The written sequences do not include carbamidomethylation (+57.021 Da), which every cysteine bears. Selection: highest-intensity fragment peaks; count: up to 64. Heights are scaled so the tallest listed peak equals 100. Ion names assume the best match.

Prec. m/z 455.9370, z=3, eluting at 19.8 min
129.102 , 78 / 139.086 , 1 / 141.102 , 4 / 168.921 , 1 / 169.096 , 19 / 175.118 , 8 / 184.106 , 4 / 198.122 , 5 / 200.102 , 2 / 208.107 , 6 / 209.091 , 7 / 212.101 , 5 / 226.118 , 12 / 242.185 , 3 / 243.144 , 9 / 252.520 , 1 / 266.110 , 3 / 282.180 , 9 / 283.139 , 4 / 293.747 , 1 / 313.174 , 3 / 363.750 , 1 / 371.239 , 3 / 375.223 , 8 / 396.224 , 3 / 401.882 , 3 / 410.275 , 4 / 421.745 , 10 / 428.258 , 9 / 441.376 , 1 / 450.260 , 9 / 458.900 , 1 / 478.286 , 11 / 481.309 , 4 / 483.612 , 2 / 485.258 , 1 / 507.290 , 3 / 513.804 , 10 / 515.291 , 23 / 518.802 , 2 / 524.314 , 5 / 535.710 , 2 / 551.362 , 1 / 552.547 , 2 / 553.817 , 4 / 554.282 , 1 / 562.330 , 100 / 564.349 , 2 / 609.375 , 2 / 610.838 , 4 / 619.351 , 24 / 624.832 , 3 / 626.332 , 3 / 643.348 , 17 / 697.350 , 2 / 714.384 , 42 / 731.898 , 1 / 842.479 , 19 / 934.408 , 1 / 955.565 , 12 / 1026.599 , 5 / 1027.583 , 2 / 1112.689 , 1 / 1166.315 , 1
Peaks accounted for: 175.12 -> y1, 371.24 -> y3, 428.26 -> y4, 515.29 -> y5, 643.35 -> y6, 714.38 -> y7, 842.48 -> y8, 421.75 -> y8 2+, 955.57 -> y9, 478.29 -> y9 2+, 1026.60 -> y10, 513.80 -> y10 2+, 562.33 -> y11 2+, 375.22 -> y11 3+, 619.35 -> y12 2+, 243.14 -> b2, 524.31 -> b5, 313.17 -> y6-H2O 2+, 553.82 -> y11-NH3 2+, 610.84 -> y12-NH3 2+, 226.12 -> b2-NH3, 507.29 -> b5-NH3, 450.26 -> precursor-NH3 3+, 141.10 -> internal PA-CO, 169.10 -> internal PA, 184.11 -> internal NP-CO, 200.10 -> internal AQ, 212.10 -> internal NP, 242.19 -> internal LK, 282.18 -> internal PAL, 283.14 -> internal NPA, 396.22 -> internal NPAL, 410.28 -> internal PALK, 481.31 -> internal PALKA
Ranking: {"KNPALKAQSGPVR": 0.99}
Modified residues: none; Chemical formula: C59H104N20O17; Calculated mass: 1364.7888 Da; Precursor error: +0.2 ppm; Backbone bonds with an ion: 11 of 12; Source protein: Adenylyl cyclase-associated protein 1 (CAP1, Q01518); Position in protein: 282-294; Species: Homo sapiens

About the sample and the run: Organism(s): Homo sapiens. Fragmentation = HCD.